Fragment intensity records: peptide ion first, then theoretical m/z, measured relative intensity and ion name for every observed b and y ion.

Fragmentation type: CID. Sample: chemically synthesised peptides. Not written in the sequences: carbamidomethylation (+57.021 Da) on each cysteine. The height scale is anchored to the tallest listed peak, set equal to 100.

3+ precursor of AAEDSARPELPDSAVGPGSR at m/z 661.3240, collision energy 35
208.616|1 y4++;
237.127|1 y5++;
262.151|1 y2;
272.124|2 b3;
286.661|1 y6++;
319.172|3 y3;
322.180|1 y7++;
351.164|1 b7++;
387.151|2 b4;
416.225|23 y4;
423.209|1 y9++;
464.212|3 b9++;
471.736|50 y10++;
473.247|65 y5;
474.183|14 b5;
520.754|21 b10++;
528.278|12 y11++;
545.220|4 b6;
569.280|4 b11++;
572.315|40 y6;
592.799|1 y12++;
626.794|6 b12++;
641.325|17 y13++;
643.352|26 y7;
670.310|5 b13++;
701.321|11 b7;
705.828|56 b14++;
719.376|14 y14++;
730.384|6 y8;
755.363|100 b15++;
783.873|45 b16++;
798.374|14 b8;
798.410|14 y16++;
832.400|1 b17++;
845.411|5 y9;
855.924|26 y17++;
860.910|1 b18++;
904.427|2 b19++;
920.445|24 y18++;
927.417|5 b9;
942.464|15 y10;
955.964|1 y19++;
1040.501|31 b10;
1055.548|1 y11;
1137.553|1 b11;
1184.591|1 y12;
1252.580|1 b12;
1281.643|1 y13;
1410.650|1 b14;
1508.782|1 y15;
1509.718|1 b15;
1566.740|1 b16

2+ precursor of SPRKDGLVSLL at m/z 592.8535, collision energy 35
185.092|1 b2;
245.186|6 y2;
321.172|1 b6++;
332.218|4 y3;
341.193|2 b3;
377.714|3 b7++;
427.248|24 b8++;
431.286|2 y4;
469.288|8 b4;
470.764|25 b9++;
500.811|5 y9++;
527.306|100 b10++;
544.370|2 y5;
549.338|4 y10++;
584.315|38 b5;
601.392|1 y6;
641.337|3 b6;
716.419|1 y7;
754.421|12 b7;
844.514|1 y8;
853.489|34 b8;
940.521|5 b9;
1000.615|1 y9;
1053.605|4 b10;
1097.668|1 y10

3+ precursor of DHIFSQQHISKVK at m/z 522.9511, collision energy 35
147.113|1 y1;
183.592|1 b3++;
231.158|1 y4++;
246.181|4 y2;
253.093|72 b2;
257.126|1 b4++;
287.700|1 y5++;
300.642|1 b5++;
364.672|2 b6++;
366.177|43 b3;
374.276|2 y3;
420.259|3 y7++;
428.701|4 b7++;
461.308|18 y4;
484.288|3 y8++;
497.230|15 b8++;
513.246|7 b4;
527.804|8 y9++;
553.773|8 b9++;
574.392|18 y5;
597.289|5 b10++;
600.278|5 b5;
601.338|88 y10++;
657.880|100 y11++;
661.336|22 b11++;
710.870|19 b12++;
711.451|34 y6;
726.410|1 y12++;
728.336|4 b6;
839.510|4 y7;
856.395|7 b7;
967.568|1 y8;
993.454|1 b8;
1054.600|1 y9;
1106.538|2 b9;
1193.570|1 b10;
1201.669|1 y10;
1321.665|1 b11